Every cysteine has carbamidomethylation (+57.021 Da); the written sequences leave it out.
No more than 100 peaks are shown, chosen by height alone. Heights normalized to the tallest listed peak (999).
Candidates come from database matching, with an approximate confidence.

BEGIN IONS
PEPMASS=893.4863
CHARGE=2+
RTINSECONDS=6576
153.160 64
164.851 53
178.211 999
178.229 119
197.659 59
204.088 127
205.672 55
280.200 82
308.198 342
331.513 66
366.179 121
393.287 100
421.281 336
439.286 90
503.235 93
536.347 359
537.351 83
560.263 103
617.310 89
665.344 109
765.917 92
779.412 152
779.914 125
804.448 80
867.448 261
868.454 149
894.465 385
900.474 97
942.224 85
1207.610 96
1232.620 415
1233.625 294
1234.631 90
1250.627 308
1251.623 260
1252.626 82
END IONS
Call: DHLHGPPLPQGTPPLLP (0.90)
Molecular formula: C83H128N22O22
Precursor error: +0.4 ppm
Explained intensity: 61%
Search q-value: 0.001
Observed mass: 1784.958 Da
Fragment matches: {"1232.62": "b12-18", "536.35": "y5", "308.20": "internal PPL", "421.28": "y4-18", "1250.63": "b12", "1233.63": "b12-18 isotope", "867.45": "b8", "1251.62": "b12 isotope", "779.41": "b15^2+", "868.45": "b8 isotope", "779.91": "b15^2+ isotope", "366.18": "b3", "665.34": "b13-18^2+", "560.26": "b5", "503.24": "b4", "439.29": "y4", "1234.63": "b12-18 2nd isotope", "617.31": "b12-17^2+", "537.35": "y5 isotope", "1252.63": "b12 2nd isotope", "804.45": "y8-18"}

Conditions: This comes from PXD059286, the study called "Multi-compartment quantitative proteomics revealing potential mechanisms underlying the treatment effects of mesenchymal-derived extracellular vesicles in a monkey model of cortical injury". Sample origin: Macaca mulatta. Sample details: material: depleted plasma; health: cortical injury of primary motor cortex; time: 14 days after injury (before second infusion). Enzyme: trypsin. Fragmentation was carried out by HCD, with Orbitrap Fusion Lumos as the instrument.